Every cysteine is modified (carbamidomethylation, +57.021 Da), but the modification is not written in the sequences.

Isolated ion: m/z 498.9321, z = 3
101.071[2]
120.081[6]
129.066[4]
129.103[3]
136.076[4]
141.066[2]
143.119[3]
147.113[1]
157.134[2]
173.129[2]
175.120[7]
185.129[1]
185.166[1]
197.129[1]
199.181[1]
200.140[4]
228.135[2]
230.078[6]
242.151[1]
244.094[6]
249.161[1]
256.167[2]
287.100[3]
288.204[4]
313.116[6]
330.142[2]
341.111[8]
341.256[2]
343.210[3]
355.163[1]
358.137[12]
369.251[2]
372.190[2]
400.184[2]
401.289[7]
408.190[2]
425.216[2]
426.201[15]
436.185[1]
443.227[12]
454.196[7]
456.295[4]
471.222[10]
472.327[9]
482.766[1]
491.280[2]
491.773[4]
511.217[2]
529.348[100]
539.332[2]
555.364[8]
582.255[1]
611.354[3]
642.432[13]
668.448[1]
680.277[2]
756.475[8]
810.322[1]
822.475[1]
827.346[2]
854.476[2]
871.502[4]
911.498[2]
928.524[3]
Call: QHNDANFLVLPAR - fairly confident
Mods: none
Calculated mass: 1493.7739 Da
Matched intensity: 11%
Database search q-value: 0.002
Precursor neutral mass: 1493.774 Da
Order not fixed by the main ion series: Q1-N6, P11-A12
Peak assignments: 555.364 -> y5+, 175.120 -> y1+, 120.081 -> F immonium, 456.295 -> y4+, 343.210 -> y3+, 680.277 -> b6+, 827.346 -> b7+, 101.071 -> a1+, 668.448 -> y6+, 810.322 -> b7-NH3+

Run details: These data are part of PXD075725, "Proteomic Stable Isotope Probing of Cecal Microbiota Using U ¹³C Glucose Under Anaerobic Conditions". Experimental condition: organism: mouse cecal microbiota; treatment: 100% U-13C glucose labelling; medium: deoxygenated M9 medium with 0.3 g/L sodium thioglycolate; setting: anaerobic incubation. The proteins had been digested by trypsin. Fragment spectra were generated by HCD and measured on Orbitrap Fusion Lumos.